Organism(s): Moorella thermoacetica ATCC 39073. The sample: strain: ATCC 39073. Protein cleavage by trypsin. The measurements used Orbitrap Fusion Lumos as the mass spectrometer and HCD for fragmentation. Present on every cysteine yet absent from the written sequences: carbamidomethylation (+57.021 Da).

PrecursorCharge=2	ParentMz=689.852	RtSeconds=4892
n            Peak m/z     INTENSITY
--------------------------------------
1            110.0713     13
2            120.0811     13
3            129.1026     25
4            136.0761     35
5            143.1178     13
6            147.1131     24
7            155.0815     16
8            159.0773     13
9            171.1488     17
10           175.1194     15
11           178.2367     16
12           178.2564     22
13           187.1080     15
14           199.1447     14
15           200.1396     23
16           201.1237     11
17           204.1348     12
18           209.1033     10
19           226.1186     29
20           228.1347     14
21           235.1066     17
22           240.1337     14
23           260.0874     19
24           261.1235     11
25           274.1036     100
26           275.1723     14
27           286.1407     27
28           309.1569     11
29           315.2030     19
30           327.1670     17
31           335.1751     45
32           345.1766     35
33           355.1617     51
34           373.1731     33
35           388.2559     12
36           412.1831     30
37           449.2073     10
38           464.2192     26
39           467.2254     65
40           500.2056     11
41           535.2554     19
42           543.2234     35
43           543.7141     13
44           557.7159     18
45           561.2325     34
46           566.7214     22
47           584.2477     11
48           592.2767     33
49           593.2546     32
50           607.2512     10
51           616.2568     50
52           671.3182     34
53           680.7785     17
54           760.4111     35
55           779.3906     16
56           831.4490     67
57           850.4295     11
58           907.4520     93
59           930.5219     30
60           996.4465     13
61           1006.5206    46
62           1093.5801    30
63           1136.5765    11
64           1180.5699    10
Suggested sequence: TGDVVGAFDELAGK
Probability correct: 90%
Modified residues: none | Molecular formula: C60H95N15O22 | Intensity explained: 33% | Cleavages seen: 10 of 13 | Measured neutral mass: 1377.689 Da | Order not fixed by the main ion series: T1-G2, F8-E10
Fragment ions: 147.1131 (y1) | 204.1348 (y2) | 275.1723 (y3) | 388.2559 (y4) | 779.3906 (y7) | 850.4295 (y8) | 907.4520 (y9) | 1006.5206 (y10) | 159.0773 (b2) | 274.1036 (b3) | 373.1731 (b4) | 129.1026 (y1-H2O) | 187.1080 (y2-NH3) | 355.1617 (b4-H2O) | 345.1766 (a4) | 228.1347 (int VGA) | 120.0811 (immonium F)